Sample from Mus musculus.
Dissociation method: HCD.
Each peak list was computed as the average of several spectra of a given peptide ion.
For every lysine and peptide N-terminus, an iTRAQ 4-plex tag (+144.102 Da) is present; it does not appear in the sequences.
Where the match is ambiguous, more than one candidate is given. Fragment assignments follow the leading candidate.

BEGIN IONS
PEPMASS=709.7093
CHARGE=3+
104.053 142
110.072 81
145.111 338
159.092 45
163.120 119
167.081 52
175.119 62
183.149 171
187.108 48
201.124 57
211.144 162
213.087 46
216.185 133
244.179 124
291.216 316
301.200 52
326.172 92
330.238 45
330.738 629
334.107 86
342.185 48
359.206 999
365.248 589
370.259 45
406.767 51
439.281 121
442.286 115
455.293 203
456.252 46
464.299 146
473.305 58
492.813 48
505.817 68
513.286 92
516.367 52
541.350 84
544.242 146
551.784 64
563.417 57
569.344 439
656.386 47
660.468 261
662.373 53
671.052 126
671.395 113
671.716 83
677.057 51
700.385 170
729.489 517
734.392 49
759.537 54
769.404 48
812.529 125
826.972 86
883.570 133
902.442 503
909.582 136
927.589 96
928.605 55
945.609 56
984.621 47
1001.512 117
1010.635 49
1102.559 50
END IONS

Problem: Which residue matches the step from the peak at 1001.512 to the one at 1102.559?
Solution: Here the gap is 101.047, a match for threonine (T) with its residue mass of 101.048.

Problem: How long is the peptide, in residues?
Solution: Residues: 15.

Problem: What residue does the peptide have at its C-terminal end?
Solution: Lysine, K.

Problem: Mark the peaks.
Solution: 291.216: y1, 563.417: y2, 660.468: y3, 330.738: y3++, 513.286: y6++, 244.179: b1, 359.206: b2, 569.344: b4, 700.385: b5, 902.442: b7, 1001.512: b8, 1102.559: b9, 729.489: y4-H3PO4, 365.248: y4-H3PO4++, 927.589: y6-H3PO4, 464.299: y6-H3PO4++, 769.404: b6-H2O, 216.185: a1, 541.350: a4, 677.057: prec-H3PO4+++, 183.149: int. PI-CO, 201.124: int. VT, 211.144: int. PI, 213.087: int. DP, 326.172: int. DPI, 334.107: int. MSD, 342.185: int. PIM, 370.259: int. PK, 544.242: int. PIMSD, 104.053: Imm-M, 145.111: tag ion, 928.605: y6-H3PO4 13C

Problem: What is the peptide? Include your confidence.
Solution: VDPIMSDVTPTS[Phospho]PKK
Match confidence: 95%
Could also be: none in contention

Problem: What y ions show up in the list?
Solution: y1, y2, y3 and y6.